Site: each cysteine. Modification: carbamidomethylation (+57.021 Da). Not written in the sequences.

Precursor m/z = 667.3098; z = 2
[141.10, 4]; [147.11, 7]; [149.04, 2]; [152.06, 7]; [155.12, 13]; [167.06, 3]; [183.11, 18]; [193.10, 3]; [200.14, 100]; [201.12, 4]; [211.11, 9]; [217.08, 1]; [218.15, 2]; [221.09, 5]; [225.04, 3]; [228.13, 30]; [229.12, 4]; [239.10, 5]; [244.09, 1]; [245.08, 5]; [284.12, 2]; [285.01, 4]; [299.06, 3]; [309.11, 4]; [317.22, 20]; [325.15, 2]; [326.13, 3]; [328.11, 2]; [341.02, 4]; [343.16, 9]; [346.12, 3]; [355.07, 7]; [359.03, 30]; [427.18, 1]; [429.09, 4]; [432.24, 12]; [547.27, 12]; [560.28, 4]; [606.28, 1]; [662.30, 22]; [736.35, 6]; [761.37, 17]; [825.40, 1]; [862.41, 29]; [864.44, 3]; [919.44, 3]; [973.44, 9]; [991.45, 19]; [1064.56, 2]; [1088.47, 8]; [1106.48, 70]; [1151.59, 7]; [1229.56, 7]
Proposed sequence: NLDETVDDDGLK (99%)
PTMs: none
Molecular formula: C54H88N14O25
Explained intensity: 75%
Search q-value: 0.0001
Peak labels: y1 = 147.11 | y3 = 317.22 | y4 = 432.24 | y5 = 547.27 | y6 = 662.30 | y7 = 761.37 | y8 = 862.41 | y9 = 991.45 | y10 = 1106.48 | b2 = 228.13 | b3 = 343.16 | y9-H2O = 973.44 | y10-H2O = 1088.47 | b2-NH3 = 211.11 | b3-H2O = 325.15 | b3-NH3 = 326.13 | a2 = 200.14 | int(TV-H2O) = 183.11 | int(TV) = 201.12 | int(DE-CO) = 217.08 | int(LD) = 229.12 | int(DE) = 245.08 | int(DET-H2O) = 328.11 | int(DET) = 346.12

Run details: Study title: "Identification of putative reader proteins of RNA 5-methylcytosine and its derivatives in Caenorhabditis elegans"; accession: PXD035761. The sample was taken from Caenorhabditis elegans. Sample details: material: whole worm lysate, RNA bait pulldown; time: gravid adult; medium: NGM plates with E. coli HB101. For digestion, trypsin was used. Instrument: Q Exactive. The software merged each recognised isotope cluster into one peak at charge 1.